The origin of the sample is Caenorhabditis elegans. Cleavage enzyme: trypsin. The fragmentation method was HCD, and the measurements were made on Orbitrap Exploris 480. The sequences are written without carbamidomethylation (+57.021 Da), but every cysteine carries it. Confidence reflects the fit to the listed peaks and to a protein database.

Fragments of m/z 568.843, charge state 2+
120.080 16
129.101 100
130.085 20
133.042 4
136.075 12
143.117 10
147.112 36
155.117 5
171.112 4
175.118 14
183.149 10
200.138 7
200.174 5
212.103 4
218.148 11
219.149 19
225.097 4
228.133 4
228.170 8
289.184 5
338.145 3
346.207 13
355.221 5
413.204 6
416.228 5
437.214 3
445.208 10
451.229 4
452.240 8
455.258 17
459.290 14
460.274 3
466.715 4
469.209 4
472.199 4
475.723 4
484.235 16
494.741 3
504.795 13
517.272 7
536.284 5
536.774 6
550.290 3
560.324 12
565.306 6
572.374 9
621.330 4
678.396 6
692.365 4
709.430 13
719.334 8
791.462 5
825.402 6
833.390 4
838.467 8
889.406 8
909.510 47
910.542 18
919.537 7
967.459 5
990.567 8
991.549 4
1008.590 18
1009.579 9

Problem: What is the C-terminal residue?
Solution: That is lysine (K).

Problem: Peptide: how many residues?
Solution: Its length is 11 residues.

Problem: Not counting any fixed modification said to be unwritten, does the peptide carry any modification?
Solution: Nope.

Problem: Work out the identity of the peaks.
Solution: y1-H2O (129.101), y1-NH3 (130.085), int. VA-CO (143.117), y1 (147.112), int. VA (171.112), y2-H2O (200.138), a2 (200.174), y2 (218.148), b2 (228.170), y3 (289.184), int. AEH (338.145), y4 (346.207), y7 2+ (355.221), int. VAEH (437.214), int. AEHI (451.229), y9 2+ (455.258), y5 (459.290), b9 2+ (460.274), y10 2+ (504.795), prec-NH3 2+ (560.324), b5 (565.306), y6 (572.374), b6 (678.396), y7 (709.430), b7 (791.462), y8 (838.467), y9 (909.510), b9 (919.537), b10 (990.567), y10-NH3 (991.549), y10 (1008.590)

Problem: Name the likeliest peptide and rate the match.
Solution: KVAEHILGAAK (confidence 99%)

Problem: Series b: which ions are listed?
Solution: b2, b5, b6, b7, b9 and b10.